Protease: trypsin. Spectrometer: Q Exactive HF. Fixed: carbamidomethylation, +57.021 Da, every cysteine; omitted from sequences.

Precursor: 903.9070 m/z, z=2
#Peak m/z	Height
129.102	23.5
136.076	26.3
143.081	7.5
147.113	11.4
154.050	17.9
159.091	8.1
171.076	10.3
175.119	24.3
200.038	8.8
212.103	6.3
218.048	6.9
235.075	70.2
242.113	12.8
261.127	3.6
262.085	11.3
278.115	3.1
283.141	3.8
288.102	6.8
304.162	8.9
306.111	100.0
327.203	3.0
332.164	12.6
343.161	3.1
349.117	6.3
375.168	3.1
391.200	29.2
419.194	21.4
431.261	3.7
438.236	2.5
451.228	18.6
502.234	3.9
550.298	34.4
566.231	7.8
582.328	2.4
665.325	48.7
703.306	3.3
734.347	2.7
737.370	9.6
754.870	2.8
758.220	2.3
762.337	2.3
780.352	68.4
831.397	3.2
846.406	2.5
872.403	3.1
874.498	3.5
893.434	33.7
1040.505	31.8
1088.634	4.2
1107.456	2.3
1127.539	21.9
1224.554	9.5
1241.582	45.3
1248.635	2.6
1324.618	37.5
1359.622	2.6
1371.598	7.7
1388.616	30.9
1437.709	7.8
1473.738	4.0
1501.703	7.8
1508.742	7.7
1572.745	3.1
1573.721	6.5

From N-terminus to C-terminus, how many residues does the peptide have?
15 residues long.

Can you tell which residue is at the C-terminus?
R (arginine).

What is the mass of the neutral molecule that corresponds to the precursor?
Result 1805.799 Da; calc: (m/z − 1.00728) × 2.

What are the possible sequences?
SM[+15.9949]NIMSSFVN[+0.9840]DLFER
Match confidence: 0.95

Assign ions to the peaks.
ion	m/z
int MSS	306.111
b2	235.075
y7	893.434
y8	1040.505
y1	175.119
y9	1127.539
int IMSS	419.194
y3	451.228
int IMS	332.164
b2-CH4SO	171.076
y2	304.162
int MSS-H2O	288.102
b3	349.117
b7-CH4SO	703.306
y13	1572.745
int M[+15.9949]NI	375.168

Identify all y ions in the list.
y1, y2, y3, y7, y8, y9 and y13.

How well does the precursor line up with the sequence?
Since the calculated m/z is 903.9055, the error works out to +1.7 ppm.

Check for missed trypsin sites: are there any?
No missed cleavages.

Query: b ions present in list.
b2 and b3.